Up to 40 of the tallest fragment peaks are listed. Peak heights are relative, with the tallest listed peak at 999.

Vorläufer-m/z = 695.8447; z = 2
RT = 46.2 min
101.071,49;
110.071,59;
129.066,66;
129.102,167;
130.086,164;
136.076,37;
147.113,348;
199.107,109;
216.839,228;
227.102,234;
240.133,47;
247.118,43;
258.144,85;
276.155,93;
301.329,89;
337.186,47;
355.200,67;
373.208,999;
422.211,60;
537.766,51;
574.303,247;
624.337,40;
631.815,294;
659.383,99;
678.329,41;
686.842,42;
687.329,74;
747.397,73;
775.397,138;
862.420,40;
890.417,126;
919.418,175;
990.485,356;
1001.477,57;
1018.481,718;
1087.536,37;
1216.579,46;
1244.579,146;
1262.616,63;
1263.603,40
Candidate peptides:
1. GADGVMRTMVPEK | almost certain
Modifications: none | Molecular formula: C57H99N17O19S2 | Mass error: +0.3 ppm | Bond coverage: 7 of 12 | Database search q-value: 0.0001 | Protein: Clathrin coat assembly protein AP180 (Snap91, Q61548) | Protein's organism: Mus musculus | Order not fixed by the main ion series: G1-A2, G4-R7, T8-M9
Peaks accounted for:
m/z 101.07: a(2)
m/z 129.07: b(2)
m/z 129.10: y(1)-H2O
m/z 130.09: y(1)-NH3
m/z 147.11: y(1)
m/z 199.11: internal-PE-CO
m/z 227.10: internal-PE
m/z 258.14: y(2)-H2O
m/z 276.16: y(2)
m/z 355.20: y(3)-H2O
m/z 373.21: y(3)
m/z 574.30: y(10)²⁺
m/z 631.82: y(11)²⁺
m/z 686.84: precursor-H2O²⁺
m/z 687.33: b(7)
m/z 919.42: b(9)
m/z 990.49: a(10)
m/z 1018.48: b(10)
m/z 1216.58: a(12)
m/z 1244.58: b(12)
m/z 1262.62: y(11)

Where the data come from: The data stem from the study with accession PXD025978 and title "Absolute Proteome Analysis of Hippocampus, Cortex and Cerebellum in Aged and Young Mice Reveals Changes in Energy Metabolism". The specimen is from Mus musculus. Recorded for this sample: strain: C57BL/10J; extract: SDS lysate, MED FASP LysC and trypsin digest. For digestion, trypsin was used. Mass spectrometer Q Exactive HF, fragmentation HCD.